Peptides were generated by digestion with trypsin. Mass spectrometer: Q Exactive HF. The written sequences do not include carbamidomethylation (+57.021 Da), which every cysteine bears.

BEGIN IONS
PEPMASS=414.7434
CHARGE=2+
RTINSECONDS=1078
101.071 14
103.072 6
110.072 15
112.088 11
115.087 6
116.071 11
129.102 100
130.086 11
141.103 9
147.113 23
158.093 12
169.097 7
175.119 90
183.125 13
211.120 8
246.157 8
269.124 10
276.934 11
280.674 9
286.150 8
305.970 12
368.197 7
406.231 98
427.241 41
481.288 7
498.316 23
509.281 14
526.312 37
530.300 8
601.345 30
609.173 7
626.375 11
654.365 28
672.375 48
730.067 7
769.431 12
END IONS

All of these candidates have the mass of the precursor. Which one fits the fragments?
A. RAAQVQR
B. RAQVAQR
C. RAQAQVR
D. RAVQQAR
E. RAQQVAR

A: RAAQVQR.

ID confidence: 99%
Identified fragments: 175.119 = y1 | 530.300 = y4 | 601.345 = y5 | 672.375 = y6 | 427.241 = b4 | 526.312 = b5 | 654.365 = b6 | 158.093 = y1-17 | 286.150 = y2-17 | 211.120 = b2-17 | 509.281 = b5-17 | 498.316 = a5 | 626.375 = a6 | 406.231 = p-17^2 | 101.071 = imm Q | 112.088 = imm R-17